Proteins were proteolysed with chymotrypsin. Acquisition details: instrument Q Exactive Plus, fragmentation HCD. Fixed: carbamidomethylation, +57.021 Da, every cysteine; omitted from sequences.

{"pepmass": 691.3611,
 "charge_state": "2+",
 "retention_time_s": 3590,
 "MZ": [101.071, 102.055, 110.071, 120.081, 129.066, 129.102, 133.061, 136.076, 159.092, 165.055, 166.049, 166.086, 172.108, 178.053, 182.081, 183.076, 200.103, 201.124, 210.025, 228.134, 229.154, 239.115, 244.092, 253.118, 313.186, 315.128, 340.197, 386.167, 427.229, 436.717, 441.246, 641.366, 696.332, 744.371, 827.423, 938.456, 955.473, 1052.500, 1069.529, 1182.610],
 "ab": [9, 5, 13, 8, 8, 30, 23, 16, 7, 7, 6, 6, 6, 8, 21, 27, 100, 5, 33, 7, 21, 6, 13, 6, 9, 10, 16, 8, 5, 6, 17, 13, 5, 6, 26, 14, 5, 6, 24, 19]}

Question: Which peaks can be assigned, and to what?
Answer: y3 340.20 | y4 441.25 | y6 641.37 | y8 827.42 | y9 955.47 | y10 1069.53 | y11 1182.61 | b2 200.10 | b3 313.19 | b4 427.23 | y9-17 938.46 | y10-17 1052.50 | b2-17 183.08 | a2 172.11 | int(SI) 201.12 | int(IN) 228.13 | int(TH) 239.12 | int(QGE) 315.13 | immonium Q 101.07 | immonium E 102.06 | immonium H 110.07

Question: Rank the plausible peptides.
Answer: AQINQGESITHAL (confidence 90%)

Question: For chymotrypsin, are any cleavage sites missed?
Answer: No, none.